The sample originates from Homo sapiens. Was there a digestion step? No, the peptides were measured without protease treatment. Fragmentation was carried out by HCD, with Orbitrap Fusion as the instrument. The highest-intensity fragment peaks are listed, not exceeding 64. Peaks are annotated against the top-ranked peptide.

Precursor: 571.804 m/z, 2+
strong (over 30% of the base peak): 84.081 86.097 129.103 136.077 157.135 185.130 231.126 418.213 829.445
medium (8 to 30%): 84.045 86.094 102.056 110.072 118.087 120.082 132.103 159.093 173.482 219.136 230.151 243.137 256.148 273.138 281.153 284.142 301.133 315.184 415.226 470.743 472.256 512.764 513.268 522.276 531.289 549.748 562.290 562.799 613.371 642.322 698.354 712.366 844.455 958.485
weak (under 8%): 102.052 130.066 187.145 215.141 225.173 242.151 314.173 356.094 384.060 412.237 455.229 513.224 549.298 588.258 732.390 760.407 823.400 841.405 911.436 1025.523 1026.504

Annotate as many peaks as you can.
E-H2O immonium (84.045); K-NH3 immonium (84.081); L/I immonium (86.097); E immonium (102.056); H immonium (110.072); y1 (118.087); Y immonium (136.077); a2 (157.135); W immonium (159.093); b2 (185.130); internal LE-CO (215.141); internal LE (243.137); internal PW-CO (256.148); internal HY-CO (273.138); y2 (281.153); internal PW (284.142); internal HY (301.133); b3 (314.173); internal WK (315.184); internal PWK (412.237); y6^2+ (415.226); y3 (418.213); y7-H2O^2+ (470.743); b8^2+ (513.268); internal PWKH (549.298); prec-H2O^2+ (562.799); internal PWKHY (712.366); y5 (732.390); y6 (829.445); b7-H2O (844.455); y7 (958.485); b8 (1025.523)

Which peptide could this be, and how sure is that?
ALEPWKHYV
Conf.: high, 99%

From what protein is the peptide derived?
Protein O-glucosyltransferase 3 (POGLUT3, Q7Z4H8), residues 406 to 414.

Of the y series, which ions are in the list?
y1, y2, y3, y5, y6 and y7.